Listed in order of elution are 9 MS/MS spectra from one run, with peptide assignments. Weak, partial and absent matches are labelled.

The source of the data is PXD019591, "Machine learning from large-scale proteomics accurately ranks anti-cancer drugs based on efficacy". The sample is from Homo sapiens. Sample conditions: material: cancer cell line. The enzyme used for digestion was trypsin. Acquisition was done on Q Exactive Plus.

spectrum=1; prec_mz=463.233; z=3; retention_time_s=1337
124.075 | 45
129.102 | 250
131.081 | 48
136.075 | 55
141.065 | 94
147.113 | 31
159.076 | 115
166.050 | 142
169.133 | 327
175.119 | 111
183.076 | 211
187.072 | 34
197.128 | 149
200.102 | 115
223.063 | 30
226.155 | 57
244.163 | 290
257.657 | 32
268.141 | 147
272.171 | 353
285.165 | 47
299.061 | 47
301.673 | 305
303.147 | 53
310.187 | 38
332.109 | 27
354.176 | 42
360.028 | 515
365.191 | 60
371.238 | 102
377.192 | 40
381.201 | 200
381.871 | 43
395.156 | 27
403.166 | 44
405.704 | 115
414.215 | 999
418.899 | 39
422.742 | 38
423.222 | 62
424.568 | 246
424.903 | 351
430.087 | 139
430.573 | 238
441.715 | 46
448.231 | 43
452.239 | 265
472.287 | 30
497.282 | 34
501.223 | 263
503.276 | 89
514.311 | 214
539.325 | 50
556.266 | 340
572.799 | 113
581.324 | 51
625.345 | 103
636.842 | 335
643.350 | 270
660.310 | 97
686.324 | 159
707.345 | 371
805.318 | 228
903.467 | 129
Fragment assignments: 147.113 (y1 +K); 244.163 (y2 +P); 514.311 (y4 +NR); 257.657 (y4^2+); 643.350 (y5 +E); 285.165 (b2 +QR); 129.102 (y1-18); 226.155 (y2-18); 497.282 (y4-17); 625.345 (y5-18); 503.276 (y9-98^2+); 581.324 (y10-98^2+); 268.141 (b2-17); 365.191 (b3-17); 430.573 (precursor-98^3+)
Sequence: QRPPS[Phospho]VENRPK (almost certain, 99%)
Chemical formula: C55H95N20O20P
Calculated monoisotopic mass: 1386.6769 Da
Explained intensity: 20%
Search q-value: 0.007
Taxon: Homo sapiens
Measured neutral mass: 1386.677 Da

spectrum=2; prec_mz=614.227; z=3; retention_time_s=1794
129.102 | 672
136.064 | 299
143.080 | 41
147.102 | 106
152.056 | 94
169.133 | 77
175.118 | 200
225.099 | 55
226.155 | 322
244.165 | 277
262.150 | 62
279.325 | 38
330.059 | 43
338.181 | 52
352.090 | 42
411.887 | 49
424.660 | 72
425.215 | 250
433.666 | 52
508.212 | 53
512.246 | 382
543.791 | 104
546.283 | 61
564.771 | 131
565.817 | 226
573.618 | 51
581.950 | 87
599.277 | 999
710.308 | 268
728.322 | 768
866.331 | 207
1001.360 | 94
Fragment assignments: 175.118 (y1 +R); 338.181 (y2 +Y); 425.215 (y3 +S); 512.246 (y4 +S); 599.277 (y5 +S); 728.322 (y6 +E); 710.308 (y6-18); 225.099 (int(SH))
Sequence: S[Phospho]TSSHGTDEMESSSYR (less likely, 25%); STS[Phospho]SHGTDEMESSSYR (less likely, 20%); STSS[Phospho]HGTDEMESSSYR (less likely, 20%); ST[Phospho]SSHGTDEMESSSYR (less likely, 15%)
These differ only in where the modification sits.
Measured neutral mass: 1839.659 Da

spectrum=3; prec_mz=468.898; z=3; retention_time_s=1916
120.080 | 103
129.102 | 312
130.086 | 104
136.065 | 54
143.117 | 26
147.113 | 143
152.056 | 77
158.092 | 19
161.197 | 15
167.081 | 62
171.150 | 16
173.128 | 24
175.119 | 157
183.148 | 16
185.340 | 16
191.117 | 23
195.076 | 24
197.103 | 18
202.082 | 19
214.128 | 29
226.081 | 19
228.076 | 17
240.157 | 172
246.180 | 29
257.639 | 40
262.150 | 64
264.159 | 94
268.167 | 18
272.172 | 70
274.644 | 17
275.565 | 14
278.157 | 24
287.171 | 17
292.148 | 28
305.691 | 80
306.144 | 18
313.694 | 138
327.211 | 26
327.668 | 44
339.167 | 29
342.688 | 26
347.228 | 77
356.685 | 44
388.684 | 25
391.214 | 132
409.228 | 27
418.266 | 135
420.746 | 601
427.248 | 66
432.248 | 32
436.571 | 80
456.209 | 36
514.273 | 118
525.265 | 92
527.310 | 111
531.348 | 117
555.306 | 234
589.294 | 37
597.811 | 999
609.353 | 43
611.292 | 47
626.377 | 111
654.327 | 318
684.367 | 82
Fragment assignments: 147.113 (y1 +K); 246.180 (y2 +V); 347.228 (y3 +T); 418.266 (y4 +A); 531.348 (y5 +L); 129.102 (b2^2+ +KK); 130.086 (y1-17); 388.684 (b7-98^2+)
Sequence: KKESS[Phospho]SM[Oxidation]LATVK (less likely, 35%); KKESSS[Phospho]M[Oxidation]LATVK (less likely, 35%); KKES[Phospho]SSM[Oxidation]LATVK (less likely, 30%)
These differ only in where the modification sits.
Taxon: Homo sapiens
Measured neutral mass: 1403.672 Da

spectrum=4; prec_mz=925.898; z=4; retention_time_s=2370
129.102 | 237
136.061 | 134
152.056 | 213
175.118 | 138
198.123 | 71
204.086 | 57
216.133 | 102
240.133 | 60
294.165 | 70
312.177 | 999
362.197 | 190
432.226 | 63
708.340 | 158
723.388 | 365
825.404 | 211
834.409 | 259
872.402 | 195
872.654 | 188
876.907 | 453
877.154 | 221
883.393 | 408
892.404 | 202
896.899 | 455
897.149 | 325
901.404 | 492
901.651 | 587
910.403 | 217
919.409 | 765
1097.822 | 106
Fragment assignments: 175.118 (y1 +R); 312.177 (y2 +H); 723.388 (y6); 362.197 (y6^2+); 216.133 (b2 +KS); 892.404 (b17^2+); 294.165 (y2-18); 910.403 (y17-98^2+); 198.123 (b2-18); 432.226 (b4-18); 883.393 (b17-18^2+); 901.404 (precursor-98^4+); 901.651 (precursor-98^4+ isotope)
Sequence: KSSFNVSDVARPEAAGS[Phospho]PPEEGGC[Carbamidomethyl]TEGT[Phospho]PAKDHR (less likely, 15%); KSS[Phospho]FNVSDVARPEAAGS[Phospho]PPEEGGC[Carbamidomethyl]TEGTPAKDHR (less likely, 10%); KSSFNVS[Phospho]DVARPEAAGS[Phospho]PPEEGGC[Carbamidomethyl]TEGTPAKDHR (less likely, 10%); KSSFNVS[Phospho]DVARPEAAGSPPEEGGC[Carbamidomethyl]TEGT[Phospho]PAKDHR (less likely, 5%)
These differ only in where the modification sits.
Measured neutral mass: 3699.563 Da

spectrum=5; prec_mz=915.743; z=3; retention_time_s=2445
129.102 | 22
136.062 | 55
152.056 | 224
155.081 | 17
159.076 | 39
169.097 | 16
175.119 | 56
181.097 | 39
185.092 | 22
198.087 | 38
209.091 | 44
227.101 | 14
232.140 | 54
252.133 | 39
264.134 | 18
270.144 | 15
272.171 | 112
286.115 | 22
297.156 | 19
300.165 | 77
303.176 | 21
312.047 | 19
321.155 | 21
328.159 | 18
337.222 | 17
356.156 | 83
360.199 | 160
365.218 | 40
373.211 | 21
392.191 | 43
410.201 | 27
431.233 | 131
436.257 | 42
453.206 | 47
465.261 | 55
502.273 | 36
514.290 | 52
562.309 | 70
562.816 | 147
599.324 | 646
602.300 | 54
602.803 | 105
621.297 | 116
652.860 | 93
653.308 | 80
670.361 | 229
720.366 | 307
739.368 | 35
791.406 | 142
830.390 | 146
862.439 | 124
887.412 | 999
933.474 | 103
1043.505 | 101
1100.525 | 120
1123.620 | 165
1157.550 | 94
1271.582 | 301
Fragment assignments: 175.119 (y1 +R); 232.140 (y2 +G); 303.176 (y3 +A); 360.199 (y4 +G); 431.233 (y5 +A); 502.273 (y6 +A); 599.324 (y7 +P); 300.165 (y7^2+); 670.361 (y8 +A); 830.390 (y9 +C[Carbamidomethyl]); 887.412 (y10 +G); 1043.505 (y12 +GV); 1100.525 (y13 +G); 1157.550 (y14 +G); 1271.582 (y16 +GG); 159.076 (b2 +SA); 356.156 (b5-98); 453.206 (b6-98); 621.297 (b8-98); 720.366 (b9-98); 791.406 (b10-98); 862.439 (b11-98); 933.474 (b12-98); 169.097 (int(PA)); 297.156 (int(PAAG)); 365.218 (int(PPAV)); 436.257 (int(PPAVA))
Sequence: SAAGS[Phospho]PPAVAAAGSGNGAGGGGGVGC[Carbamidomethyl]APAAGAGR (highly likely, 95%)
Chemical formula: C106H174N39O43PS
Calculated monoisotopic mass: 2744.2086 Da
Explained intensity: 71%
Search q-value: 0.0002
Taxon: Homo sapiens
Measured neutral mass: 2744.207 Da

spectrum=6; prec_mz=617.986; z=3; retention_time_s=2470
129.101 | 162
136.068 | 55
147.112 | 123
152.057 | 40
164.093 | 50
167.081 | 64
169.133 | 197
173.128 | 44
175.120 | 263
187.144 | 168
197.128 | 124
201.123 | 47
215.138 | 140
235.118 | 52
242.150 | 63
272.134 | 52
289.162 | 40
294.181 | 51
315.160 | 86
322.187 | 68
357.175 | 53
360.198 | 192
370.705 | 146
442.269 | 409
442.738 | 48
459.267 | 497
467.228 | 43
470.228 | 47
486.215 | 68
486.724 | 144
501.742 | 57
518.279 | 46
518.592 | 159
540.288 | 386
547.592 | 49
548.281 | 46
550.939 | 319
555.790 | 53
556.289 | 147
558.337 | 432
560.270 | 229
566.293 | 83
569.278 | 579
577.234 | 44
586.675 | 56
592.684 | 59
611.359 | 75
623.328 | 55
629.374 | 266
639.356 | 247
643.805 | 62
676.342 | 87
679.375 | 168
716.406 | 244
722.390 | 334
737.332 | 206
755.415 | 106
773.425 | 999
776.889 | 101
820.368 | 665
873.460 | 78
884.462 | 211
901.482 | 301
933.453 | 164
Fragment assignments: 175.120 (y1 +R); 289.162 (y2 +N); 360.198 (y3 +A); 459.267 (y4 +V); 558.337 (y5 +V); 629.374 (y6 +A); 716.406 (y7 +S); 773.425 (y8 +G); 901.482 (y9 +Q); 737.332 (b6); 272.134 (y2-17); 755.415 (y8-18); 884.462 (y9-17); 442.738 (y9-17^2+); 540.288 (b5-98); 639.356 (b6-98); 820.368 (b7-18); 370.705 (b7-98^2+); 933.453 (b8-18); 467.228 (b8-18^2+); 560.270 (b10-17^2+); 173.128 (int(VT-28)); 187.144 (int(TL-28)); 197.128 (int(TL-18)); 201.123 (int(VT)); 215.138 (int(TL)); 242.150 (int(LQ)); 442.269 (int(VTLQ))
Sequence: SRQS[Phospho]VVTLQGSAVVANR (more likely than not, 65%); S[Phospho]RQSVVTLQGSAVVANR (less likely, 35%)
These differ only in where the modification sits.
Taxon: Homo sapiens
Measured neutral mass: 1850.936 Da

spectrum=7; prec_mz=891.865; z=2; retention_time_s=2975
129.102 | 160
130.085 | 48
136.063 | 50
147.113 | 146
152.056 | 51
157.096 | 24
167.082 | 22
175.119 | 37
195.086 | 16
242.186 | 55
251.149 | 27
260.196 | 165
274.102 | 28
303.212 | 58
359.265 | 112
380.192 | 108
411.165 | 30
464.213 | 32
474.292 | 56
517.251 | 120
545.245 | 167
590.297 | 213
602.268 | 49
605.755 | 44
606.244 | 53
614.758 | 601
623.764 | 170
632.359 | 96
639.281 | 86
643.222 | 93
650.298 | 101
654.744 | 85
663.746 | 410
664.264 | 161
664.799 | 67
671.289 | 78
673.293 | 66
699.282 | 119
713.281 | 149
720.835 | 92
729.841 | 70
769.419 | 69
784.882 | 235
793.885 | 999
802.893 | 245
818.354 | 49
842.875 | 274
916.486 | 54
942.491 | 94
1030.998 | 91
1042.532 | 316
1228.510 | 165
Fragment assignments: 147.113 (y1 +K); 260.196 (y2 +L); 359.265 (y3 +V); 474.292 (y4 +D); 632.359 (y6 +SA); 769.419 (y7 +H); 916.486 (y8 +F); 639.281 (y11^2+ +HGS[Phospho]); 643.222 (b5); 129.102 (y1-18); 130.085 (y1-17); 242.186 (y2-18); 1042.532 (y10-98); 590.297 (y11-98^2+); 545.245 (b5-98); 602.268 (b6-98); 663.746 (b12-98^2+); 713.281 (b13-98^2+); 842.875 (precursor-98^2+); 274.102 (int(SAD)); 411.165 (int(HSAD))
Sequence: [Gln->pyro-Glu]-QNS[Phospho]LHGS[Phospho]FHSADVLK (almost certain, 99%)
Chemical formula: C71H109N21O29P2
Calculated monoisotopic mass: 1781.7175 Da
Explained intensity: 40%
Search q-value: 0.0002
Taxon: Homo sapiens
Measured neutral mass: 1781.715 Da

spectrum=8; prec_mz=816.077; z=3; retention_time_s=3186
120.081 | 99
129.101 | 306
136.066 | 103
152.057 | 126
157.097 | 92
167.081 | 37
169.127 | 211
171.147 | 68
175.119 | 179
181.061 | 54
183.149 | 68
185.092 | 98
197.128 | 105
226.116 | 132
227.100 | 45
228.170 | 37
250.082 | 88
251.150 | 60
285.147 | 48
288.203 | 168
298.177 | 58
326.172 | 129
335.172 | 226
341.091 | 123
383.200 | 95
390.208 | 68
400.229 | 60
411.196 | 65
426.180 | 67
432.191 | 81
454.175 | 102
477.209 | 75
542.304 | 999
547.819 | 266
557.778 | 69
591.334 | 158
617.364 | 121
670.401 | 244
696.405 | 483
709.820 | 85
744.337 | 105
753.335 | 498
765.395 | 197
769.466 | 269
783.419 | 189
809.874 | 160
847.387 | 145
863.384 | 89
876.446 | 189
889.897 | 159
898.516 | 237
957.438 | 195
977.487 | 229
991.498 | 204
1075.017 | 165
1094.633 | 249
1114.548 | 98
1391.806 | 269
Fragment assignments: 175.119 (y1 +R); 542.304 (y5); 670.401 (y6 +K); 769.466 (y7 +V); 898.516 (y8 +E); 1094.633 (y10 +PV); 547.819 (y10^2+); 591.334 (y11^2+ +S); 1391.806 (y13 +PL); 696.405 (y13^2+); 957.438 (b9-98); 783.419 (precursor-98^3+); 157.097 (int(SP-28)); 167.081 (int(SP-18)); 185.092 (int(SP)); 197.128 (int(PV)); 228.170 (int(VK)); 251.150 (int(HI)); 298.177 (int(PLS)); 326.172 (int(PVE)); 120.081 (imm F)
Sequence: S[Phospho]SSQSTFHIPLSPVEVKPGNVR (less likely, 25%); SS[Phospho]SQSTFHIPLSPVEVKPGNVR (less likely, 20%); SSSQS[Phospho]TFHIPLSPVEVKPGNVR (less likely, 20%); SSS[Phospho]QSTFHIPLSPVEVKPGNVR (less likely, 15%)
These differ only in where the modification sits.
Measured neutral mass: 2445.209 Da

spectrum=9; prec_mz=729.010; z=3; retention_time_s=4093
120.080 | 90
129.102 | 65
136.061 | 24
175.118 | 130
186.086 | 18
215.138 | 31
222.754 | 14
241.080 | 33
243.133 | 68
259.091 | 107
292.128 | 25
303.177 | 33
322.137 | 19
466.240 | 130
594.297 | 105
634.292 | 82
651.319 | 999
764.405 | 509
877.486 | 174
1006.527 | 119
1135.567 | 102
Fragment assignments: 175.118 (y1 +R); 303.177 (y2 +Q); 466.240 (y3 +Y); 594.297 (y4 +Q); 651.319 (y5 +G); 764.405 (y6 +L); 877.486 (y7 +I); 1006.527 (y8 +E); 1135.567 (y9 +E); 634.292 (y5-17); 186.086 (int(GQ)); 215.138 (int(TL)); 241.080 (int(EE-18)); 243.133 (int(LE)); 259.091 (int(EE)); 292.128 (int(QY))
Sequence: [Acetyl]-AKS[Phospho]PENSTLEEILGQYQR (about even, 60%); [Acetyl]-AKSPENS[Phospho]TLEEILGQYQR (less likely, 25%); [Acetyl]-AKSPENST[Phospho]LEEILGQYQR (less likely, 10%)
These differ only in where the modification sits.
Taxon: Homo sapiens
Measured neutral mass: 2184.008 Da